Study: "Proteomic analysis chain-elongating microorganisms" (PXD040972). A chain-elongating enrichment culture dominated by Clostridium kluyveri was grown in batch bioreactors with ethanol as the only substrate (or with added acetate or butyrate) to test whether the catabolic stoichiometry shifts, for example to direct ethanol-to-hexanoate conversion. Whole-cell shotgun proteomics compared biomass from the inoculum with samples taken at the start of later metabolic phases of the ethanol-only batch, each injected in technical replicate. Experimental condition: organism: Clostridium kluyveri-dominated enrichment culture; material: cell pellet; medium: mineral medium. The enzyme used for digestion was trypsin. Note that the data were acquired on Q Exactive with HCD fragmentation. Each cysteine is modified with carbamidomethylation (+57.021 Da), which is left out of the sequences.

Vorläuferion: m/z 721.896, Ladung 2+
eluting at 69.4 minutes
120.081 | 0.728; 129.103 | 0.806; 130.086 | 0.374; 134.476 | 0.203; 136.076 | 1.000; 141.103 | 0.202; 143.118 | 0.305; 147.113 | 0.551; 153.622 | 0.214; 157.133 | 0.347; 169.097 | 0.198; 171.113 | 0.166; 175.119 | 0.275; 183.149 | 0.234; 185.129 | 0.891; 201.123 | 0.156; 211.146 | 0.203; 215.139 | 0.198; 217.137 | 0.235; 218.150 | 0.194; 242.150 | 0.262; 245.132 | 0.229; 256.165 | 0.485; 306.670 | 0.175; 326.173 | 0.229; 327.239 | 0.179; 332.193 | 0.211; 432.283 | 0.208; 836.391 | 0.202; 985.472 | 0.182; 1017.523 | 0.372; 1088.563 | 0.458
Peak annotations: y1 +K at 147.11, y2 +A at 218.15, y3 +N at 332.19, y9 at 1017.52, y10 +A at 1088.56, b2 +IA at 185.13, b3 +A at 256.17, y1-H2O at 129.10, y1-NH3 at 130.09, y2-NH3 at 201.12, a2 at 157.13, int(AAV) at 242.15
Call: IAAVASQIEDINAK
Match confidence: 0.99
Also possible: none
Monoisotopic mass: 1441.7777 Da
Matched intensity: 48%
Neutral mass: 1441.777 Da
Stretches of unproven order: I1-A2, S6-I11